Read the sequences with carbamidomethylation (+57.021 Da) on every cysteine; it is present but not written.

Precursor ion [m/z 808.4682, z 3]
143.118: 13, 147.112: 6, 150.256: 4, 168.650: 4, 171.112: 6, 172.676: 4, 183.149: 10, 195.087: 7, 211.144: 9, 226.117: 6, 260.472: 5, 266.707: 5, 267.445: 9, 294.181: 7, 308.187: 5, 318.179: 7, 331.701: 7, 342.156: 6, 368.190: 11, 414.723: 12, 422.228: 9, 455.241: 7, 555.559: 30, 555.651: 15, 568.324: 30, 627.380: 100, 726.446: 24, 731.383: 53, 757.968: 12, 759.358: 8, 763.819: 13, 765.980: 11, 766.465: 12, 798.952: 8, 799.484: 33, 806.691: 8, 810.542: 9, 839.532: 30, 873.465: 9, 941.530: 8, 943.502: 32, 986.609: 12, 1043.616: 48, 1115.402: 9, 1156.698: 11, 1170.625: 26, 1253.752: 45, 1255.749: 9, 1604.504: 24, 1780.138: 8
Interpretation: GHFLLYPITQPLGFLVPQAALK 99%
Modifications: none | Formula: C119H183N27O27 | Theoretical neutral mass: 2422.3777 Da | Explained intensity: 61% | Bond coverage: 15 of 21 | Protein match: Homeobox protein unc-4 homolog (UNCX, A6NJT0) | Location: 376-397 | Observed mass: 2422.383 Da
Annotation: 627.380 y6+ | 731.383 b6+ | 1043.616 y10+ | 1253.752 y12+ | 839.532 y8+ | 568.324 b5+ | 1170.625 b10+ | 726.446 y7+ | 143.118 internal-LG-CO | 414.723 b7++ | 986.609 y9+ | 1156.698 y11+ | 368.190 internal-PQAA | 183.149 internal-PI-CO | 211.144 internal-PI | 941.530 b8+ | 195.087 b2+ | 318.179 internal-LGF | 455.241 b4+ | 171.112 internal-LG | 342.156 b3+ | 226.117 internal-QP | 147.112 y1+

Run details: The sample was prepared from Homo sapiens. Sample conditions: strain: NB4; material: cells; medium: RPMI-1640; method: label-free nanoLC-MS/MS, Q Exactive, Top10 HCD. Protein digestion was performed with trypsin. Which fragmentation method? HCD.